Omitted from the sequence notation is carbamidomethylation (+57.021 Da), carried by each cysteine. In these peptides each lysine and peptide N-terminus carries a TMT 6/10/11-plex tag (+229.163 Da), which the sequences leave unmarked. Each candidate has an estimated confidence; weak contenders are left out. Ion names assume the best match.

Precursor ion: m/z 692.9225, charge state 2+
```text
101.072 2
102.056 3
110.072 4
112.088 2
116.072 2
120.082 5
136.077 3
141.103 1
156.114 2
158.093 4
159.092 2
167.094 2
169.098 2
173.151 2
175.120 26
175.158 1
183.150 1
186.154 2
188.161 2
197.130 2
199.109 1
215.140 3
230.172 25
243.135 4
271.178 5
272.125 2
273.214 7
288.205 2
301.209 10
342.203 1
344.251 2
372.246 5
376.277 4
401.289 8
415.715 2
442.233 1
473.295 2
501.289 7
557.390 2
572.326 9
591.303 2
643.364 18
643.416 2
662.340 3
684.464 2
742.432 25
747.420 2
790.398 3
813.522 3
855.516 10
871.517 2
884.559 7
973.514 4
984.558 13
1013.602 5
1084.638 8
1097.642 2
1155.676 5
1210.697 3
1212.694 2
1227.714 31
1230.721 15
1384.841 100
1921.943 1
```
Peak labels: [(175.120, "y1"), (288.205, "y2"), (401.289, "y3"), (643.416, "y5"), (813.522, "y7"), (884.559, "y8"), (1013.602, "y9"), (1084.638, "y10"), (301.209, "b1"), (372.246, "b2"), (501.289, "b3"), (572.326, "b4"), (643.364, "b5"), (742.432, "b6"), (855.516, "b7"), (984.558, "b8"), (1097.642, "b9"), (158.093, "y1-17"), (271.178, "y2-17"), (273.214, "a1"), (344.251, "a2"), (473.295, "a3"), (1384.841, "precursor"), (215.140, "int(IE-28)"), (243.135, "int(IE)"), (272.125, "int(AEA)"), (342.203, "int(VIE)"), (102.056, "immonium E"), (112.088, "immonium R-17"), (230.172, "tag ion")]
Candidate peptides:
1) AAEAAVIEILR 0.99
Elemental formula: C59[13C]4H110N15[15N]O18
Theoretical neutral mass: 1383.8289 Da
Bonds covered: 10 of 10
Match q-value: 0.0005
Protein match: Inositol-1-monophosphatase (suhB, Q0KCB6)
Taxon: Cupriavidus necator
Neutral mass: 1383.830 Da

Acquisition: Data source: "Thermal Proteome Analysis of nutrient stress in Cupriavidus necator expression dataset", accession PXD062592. Species of origin: Cupriavidus necator H16. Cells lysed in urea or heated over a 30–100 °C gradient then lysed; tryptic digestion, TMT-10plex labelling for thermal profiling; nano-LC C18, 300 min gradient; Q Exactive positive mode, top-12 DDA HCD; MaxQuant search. Sample details: strain: H16; material: cells. Proteins were digested with trypsin. These spectra were measured on Q Exactive. Processing: isotope clusters collapsed and converted to charge 1; other peaks left as measured.